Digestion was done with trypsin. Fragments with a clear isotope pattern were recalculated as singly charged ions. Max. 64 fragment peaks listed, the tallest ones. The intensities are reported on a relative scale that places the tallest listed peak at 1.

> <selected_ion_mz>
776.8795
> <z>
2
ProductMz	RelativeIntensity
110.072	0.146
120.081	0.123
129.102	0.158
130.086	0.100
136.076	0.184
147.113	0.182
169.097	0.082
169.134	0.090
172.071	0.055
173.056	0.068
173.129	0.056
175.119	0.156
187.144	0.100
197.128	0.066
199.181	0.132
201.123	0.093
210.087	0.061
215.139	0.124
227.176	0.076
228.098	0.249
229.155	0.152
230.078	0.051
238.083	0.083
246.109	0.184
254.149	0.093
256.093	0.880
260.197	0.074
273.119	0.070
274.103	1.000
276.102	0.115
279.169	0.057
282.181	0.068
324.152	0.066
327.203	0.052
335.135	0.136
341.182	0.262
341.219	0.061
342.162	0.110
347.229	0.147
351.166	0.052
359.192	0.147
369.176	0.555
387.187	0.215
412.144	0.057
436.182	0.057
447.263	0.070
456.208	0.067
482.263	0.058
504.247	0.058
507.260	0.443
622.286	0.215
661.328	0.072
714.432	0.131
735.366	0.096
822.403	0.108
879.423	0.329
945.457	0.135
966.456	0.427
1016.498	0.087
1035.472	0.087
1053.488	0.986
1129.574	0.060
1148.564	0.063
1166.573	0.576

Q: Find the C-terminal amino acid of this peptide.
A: Lysine [K].

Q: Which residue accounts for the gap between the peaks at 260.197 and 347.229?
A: Difference 87.032, in line with serine (S) (residue mass 87.032).

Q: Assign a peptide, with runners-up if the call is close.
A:
* DGTILSSGSLDC[+57.0215]SIK (secure, 99%)

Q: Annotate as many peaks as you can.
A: 274.103 -> b3, 1053.488 -> y10, 256.093 -> b3-18, 1166.573 -> y11, 369.176 -> b4-18, 507.260 -> y4, 966.456 -> y9, 879.423 -> y8, 387.187 -> b4, 622.286 -> y5, 246.109 -> a3, 147.113 -> y1, 129.102 -> y1-18, 347.229 -> y3, 359.192 -> a4, 199.181 -> int(IL-28), 215.139 -> int(TI), 822.403 -> y7, 130.086 -> y1-17, 187.144 -> int(TI-28), 735.366 -> y6, 201.123 -> int(LS), 1035.472 -> y10-18, 227.176 -> int(IL), 260.197 -> y2, 173.056 -> b2, 197.128 -> int(TI-18), 1148.564 -> y11-18, 482.263 -> b5-18, 173.129 -> int(LS-28)